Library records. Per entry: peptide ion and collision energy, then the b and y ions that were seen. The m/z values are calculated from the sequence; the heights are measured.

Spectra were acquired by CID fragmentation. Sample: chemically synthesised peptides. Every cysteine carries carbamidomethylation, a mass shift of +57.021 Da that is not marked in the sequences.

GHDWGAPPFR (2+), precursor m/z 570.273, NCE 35
195.088 12 b2
310.115 13 b3
419.240 2 y3
496.194 11 b4
516.293 51 y4
541.762 7 y9²⁺
553.215 100 b5
587.330 7 y5
624.253 42 b6
644.352 26 y6
721.305 1 b7
830.431 27 y7
945.458 35 y8
965.426 2 b9

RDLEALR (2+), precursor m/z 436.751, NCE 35
175.119 70 y1
244.645 2 y4²⁺
272.135 30 b2
288.203 4 y2
358.701 8 y6²⁺
359.240 64 y3
385.219 8 b3
488.283 11 y4
514.262 58 b4
585.299 51 b5
601.367 53 y5
698.383 100 b6
716.394 36 y6

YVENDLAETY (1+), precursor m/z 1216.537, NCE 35
392.182 2 b3
506.225 4 b4
596.293 2 y5
621.251 10 b5
711.320 2 y6
734.336 22 b6
805.373 33 b7
825.362 5 y7
934.415 75 b8
954.405 11 y8
1035.463 100 b9
1053.474 1 y9

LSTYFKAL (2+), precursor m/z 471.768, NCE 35
201.123 33 b2
203.139 8 y2
321.186 17 y5²⁺
331.234 8 y3
371.710 29 y6²⁺
406.221 12 b7²⁺
415.226 8 y7²⁺
478.302 50 y4
612.303 8 b5
641.366 58 y5
740.398 12 b6
742.413 100 y6
811.435 25 b7
829.445 17 y7

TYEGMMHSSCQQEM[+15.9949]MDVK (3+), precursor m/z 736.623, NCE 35
246.181 3 y2
265.118 6 b2
361.208 1 y3
394.161 3 b3
492.249 2 y4
592.741 1 y9²⁺
639.284 2 y5
656.741 2 b11²⁺
720.771 4 b12²⁺
748.302 1 y12²⁺
768.327 3 y6
785.292 1 b13²⁺
813.823 5 y13²⁺
850.322 2 b7
858.810 3 b14²⁺
879.343 4 y14²⁺
896.385 2 y7
907.854 36 y15²⁺
924.330 2 b15²⁺
972.375 100 y16²⁺
981.843 12 b16²⁺
1024.386 2 b9
1031.378 6 b17²⁺
1053.906 3 y17²⁺

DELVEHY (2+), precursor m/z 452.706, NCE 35
182.081 8 y1
245.077 76 b2
319.140 7 y2
330.671 9 y5²⁺
358.161 56 b3
362.169 4 b6²⁺
457.229 2 b4
547.251 76 y4
586.272 3 b5
660.335 100 y5
723.331 9 b6

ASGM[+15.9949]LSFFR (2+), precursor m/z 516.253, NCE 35
159.076 4 b2
175.119 10 y1
322.187 31 y2
363.133 21 b4
408.707 12 y6²⁺
437.218 69 y7²⁺
469.256 52 y3
476.217 42 b5
480.734 42 y8²⁺
556.288 100 y4
563.249 12 b6
669.372 62 y5
710.318 10 b7
816.407 12 y6
857.386 10 b8
873.429 38 y7

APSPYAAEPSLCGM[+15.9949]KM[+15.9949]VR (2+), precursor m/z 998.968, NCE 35
516.245 4 b5
587.282 9 b6
658.320 9 b7
741.349 4 y13²⁺
787.362 43 b8
788.860 13 b15²⁺
871.407 57 y15²⁺
913.405 9 y7
914.923 39 y16²⁺
963.450 9 y17²⁺
1210.574 100 y10
1339.617 22 y11
1410.654 13 y12

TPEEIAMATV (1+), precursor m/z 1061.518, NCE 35
457.193 3 b4
570.277 19 b5
605.333 3 y6
641.314 29 b6
772.355 48 b7
843.392 100 b8
863.418 1 y8
944.439 67 b9

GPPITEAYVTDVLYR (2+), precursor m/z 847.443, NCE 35
338.182 17 y2
365.218 6 b4
433.243 1 y7²⁺
451.266 25 y3
466.266 11 b5
550.335 15 y4
595.309 11 b6
614.814 2 y10²⁺
665.362 41 y5
666.346 37 b7
721.880 2 y12²⁺
766.409 63 y6
770.406 22 y13²⁺
829.409 100 b8
865.478 53 y7
928.477 42 b9
1028.541 73 y8
1029.525 51 b10
1099.578 56 y9
1144.552 10 b11
1228.621 29 y10
1243.620 14 b12
1329.668 30 y11
1356.705 15 b13
1442.753 4 y12
1519.768 8 b14
1539.805 16 y13

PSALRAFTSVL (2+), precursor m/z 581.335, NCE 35
185.092 7 b2
231.170 14 y2
256.129 7 b3
318.202 7 y3
369.213 7 b4
372.214 7 b7²⁺
397.232 14 y7²⁺
419.250 14 y4
422.737 45 b8²⁺
466.253 79 b9²⁺
489.293 7 y9²⁺
515.788 100 b10²⁺
525.314 41 b5
532.809 7 y10²⁺
566.318 28 y5
596.352 14 b6
743.420 48 b7
793.457 14 y7
844.468 31 b8
906.541 10 y8
931.500 52 b9
977.578 17 y9
1030.568 28 b10
1064.610 10 y10

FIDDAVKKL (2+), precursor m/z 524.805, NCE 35
244.184 1 y4²⁺
260.197 14 y2
261.160 28 b2
337.216 1 y6²⁺
376.187 17 b3
388.292 13 y3
394.729 17 y7²⁺
451.271 19 y8²⁺
459.258 18 b8²⁺
487.360 8 y4
491.214 13 b4
558.397 16 y5
562.251 5 b5
661.319 12 b6
673.424 24 y6
788.451 100 y7
789.414 34 b7
901.535 4 y8
917.509 7 b8

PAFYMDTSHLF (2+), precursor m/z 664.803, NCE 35
279.170 6 y2
316.166 21 b3
416.229 7 y3
425.692 1 y7²⁺
479.229 12 b4
503.261 9 y4
507.223 2 y8²⁺
525.721 100 b9²⁺
580.758 2 y9²⁺
582.263 75 b10²⁺
604.309 24 y5
610.269 16 b5
616.276 3 y10²⁺
719.336 22 y6
725.296 17 b6
826.344 3 b7
850.376 36 y7
913.376 8 b8
1013.440 30 y8
1050.435 16 b9
1160.508 39 y9
1163.519 5 b10
1231.545 6 y10

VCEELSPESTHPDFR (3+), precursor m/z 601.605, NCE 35
260.106 13 b2
322.187 23 y2
389.149 4 b3
430.206 1 y7²⁺
518.192 5 b4
534.267 7 y4
543.254 10 y9²⁺
586.770 17 y10²⁺
631.276 4 b5
635.274 2 b11²⁺
643.312 17 y11²⁺
671.326 1 y5
707.833 22 y12²⁺
718.308 2 b6
741.314 12 b13²⁺
772.374 100 y6
852.370 9 y14²⁺
1085.501 2 y9